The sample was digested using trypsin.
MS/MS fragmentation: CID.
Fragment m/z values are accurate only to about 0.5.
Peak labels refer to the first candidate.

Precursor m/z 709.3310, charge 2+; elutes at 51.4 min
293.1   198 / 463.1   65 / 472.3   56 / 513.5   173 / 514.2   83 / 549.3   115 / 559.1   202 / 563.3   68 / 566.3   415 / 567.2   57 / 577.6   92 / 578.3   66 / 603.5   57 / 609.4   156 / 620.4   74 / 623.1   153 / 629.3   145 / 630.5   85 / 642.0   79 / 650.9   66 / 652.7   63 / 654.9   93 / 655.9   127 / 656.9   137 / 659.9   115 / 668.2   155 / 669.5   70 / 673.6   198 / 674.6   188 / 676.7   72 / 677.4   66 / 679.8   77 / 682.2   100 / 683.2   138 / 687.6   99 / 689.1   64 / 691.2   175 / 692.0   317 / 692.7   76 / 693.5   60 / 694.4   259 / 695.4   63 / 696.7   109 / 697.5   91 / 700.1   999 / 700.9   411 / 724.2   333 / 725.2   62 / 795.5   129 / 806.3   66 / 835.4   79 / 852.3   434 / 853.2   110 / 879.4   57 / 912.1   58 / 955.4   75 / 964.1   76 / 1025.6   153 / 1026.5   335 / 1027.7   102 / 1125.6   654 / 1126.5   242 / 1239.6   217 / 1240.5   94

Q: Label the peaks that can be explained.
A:
y2 293.1
y4 463.1
b6-NH3 549.3
b6 566.3
b6 isotope 567.2
y5 623.1
b7-NH3 677.4
b7 694.4
b7 isotope 695.4
precursor-H2O^2+ 700.1
y6 724.2
y6 isotope 725.2
b8 795.5
y7-NH3 835.4
y7 852.3
y7 isotope 853.2
b9 955.4
b11 1125.6
b11 isotope 1126.5
b12 1239.6
b12 isotope 1240.5

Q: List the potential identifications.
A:
1. LAGPNIQTC[Carbamidomethyl]GINC[Carbamidomethyl], secure

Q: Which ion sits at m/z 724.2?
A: What appears at m/z 724.2 is y6, namely the last 6 residues (TCGINC), charge 1+.

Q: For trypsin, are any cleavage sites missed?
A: None were missed.

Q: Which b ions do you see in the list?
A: b6, b7, b8, b9, b11 and b12.